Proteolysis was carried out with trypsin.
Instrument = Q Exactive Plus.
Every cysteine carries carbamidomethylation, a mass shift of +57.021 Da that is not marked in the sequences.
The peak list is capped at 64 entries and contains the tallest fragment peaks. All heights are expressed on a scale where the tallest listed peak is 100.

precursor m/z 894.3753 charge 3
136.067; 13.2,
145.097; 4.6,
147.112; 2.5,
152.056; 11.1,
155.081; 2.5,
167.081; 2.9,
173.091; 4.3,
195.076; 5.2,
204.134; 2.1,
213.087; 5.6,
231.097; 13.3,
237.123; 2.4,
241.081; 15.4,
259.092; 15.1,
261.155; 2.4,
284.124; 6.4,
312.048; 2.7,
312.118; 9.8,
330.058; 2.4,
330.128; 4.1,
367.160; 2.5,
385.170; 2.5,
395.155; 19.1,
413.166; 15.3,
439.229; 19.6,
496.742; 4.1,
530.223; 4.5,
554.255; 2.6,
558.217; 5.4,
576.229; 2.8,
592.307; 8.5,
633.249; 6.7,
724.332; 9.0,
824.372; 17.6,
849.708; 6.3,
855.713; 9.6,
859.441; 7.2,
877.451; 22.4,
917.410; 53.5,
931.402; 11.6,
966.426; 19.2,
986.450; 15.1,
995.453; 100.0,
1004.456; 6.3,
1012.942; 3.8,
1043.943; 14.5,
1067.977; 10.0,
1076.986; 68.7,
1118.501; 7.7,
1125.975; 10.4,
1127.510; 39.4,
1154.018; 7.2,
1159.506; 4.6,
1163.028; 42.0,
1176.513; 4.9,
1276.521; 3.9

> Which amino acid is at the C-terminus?
It is lysine (K).

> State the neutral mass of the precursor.
By the relation M = (m/z − 1.00728) × 3, M is 2680.104 Da.

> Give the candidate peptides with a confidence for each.
EEATYGVWAERDS[+79.9663]DDERPSFGGK
Confidence in the match: almost certain

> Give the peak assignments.
* 145.097 = AT-CO internal
* 147.112 = y1
* 155.081 = AT-H2O internal
* 173.091 = AT internal
* 204.134 = y2
* 231.097 = a2
* 241.081 = b2-H2O
* 259.092 = b2
* 261.155 = y3
* 312.118 = b3-H2O
* 330.128 = b3
* 413.166 = b4-H2O
* 439.229 = y8(2+)
* 496.742 = y9(2+)
* 554.255 = y10(2+)
* 576.229 = b5-H2O
* 592.307 = y6
* 633.249 = b6-H2O
* 724.332 = y13-H3PO4(2+)
* 824.372 = y15-H3PO4(2+)
* 859.441 = y8-H2O
* 877.451 = y8
* 917.410 = y16-H3PO4(2+)
* 995.453 = y18-H3PO4(2+)
* 1076.986 = y19-H3PO4(2+)
* 1125.975 = y19(2+)
* 1127.510 = y20-H3PO4(2+)
* 1163.028 = y21-H3PO4(2+)

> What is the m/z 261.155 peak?
The ion at m/z 261.155 is y3, corresponding to the last 3 residues (GGK), charge 1+.

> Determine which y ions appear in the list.
y1, y2, y3, y6, y8, y9, y10 and y19.

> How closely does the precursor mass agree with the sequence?
By calculation the m/z is 894.3766, which means an error of -1.4 ppm.